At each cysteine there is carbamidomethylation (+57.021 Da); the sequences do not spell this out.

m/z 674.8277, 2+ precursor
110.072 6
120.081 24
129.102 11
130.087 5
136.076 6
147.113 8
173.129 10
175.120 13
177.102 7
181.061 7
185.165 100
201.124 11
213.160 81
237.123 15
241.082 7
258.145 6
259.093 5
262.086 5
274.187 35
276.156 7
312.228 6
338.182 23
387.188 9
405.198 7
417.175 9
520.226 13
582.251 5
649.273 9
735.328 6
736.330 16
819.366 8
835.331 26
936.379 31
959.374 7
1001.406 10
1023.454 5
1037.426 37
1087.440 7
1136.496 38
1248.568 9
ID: IVVTTGEEDEEK - 99%
Precursor error: +0.2 ppm
Measured neutral mass: 1347.641 Da
Order not shown by the fragments: I1-V2, G6-E7
Identified fragments: y1 147.113; y2 276.156; y3 405.198; y4 520.226; y5 649.273; y7 835.331; y8 936.379; y9 1037.426; y10 1136.496; b2 213.160; b3 312.228; y1-H2O 129.102; y1-NH3 130.087; y2-H2O 258.145; y3-H2O 387.188; a2 185.165; internal VT-CO 173.129; internal VT 201.124; internal EE-H2O 241.082; internal EE 259.093

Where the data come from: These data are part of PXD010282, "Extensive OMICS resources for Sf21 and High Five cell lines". Species listed for the study: Spodoptera frugiperda and Trichoplusia ni. Conditions of this sample: strain: Sf21; material: cells; extract: tryptic peptides, high pH reversed-phase prefractionated; method: MaxQuant Andromeda peak list, HCD FTMS. The proteins had been digested by trypsin. The peak lists were processed by MaxQuant, which moves fragments of known charge to their 1+ m/z.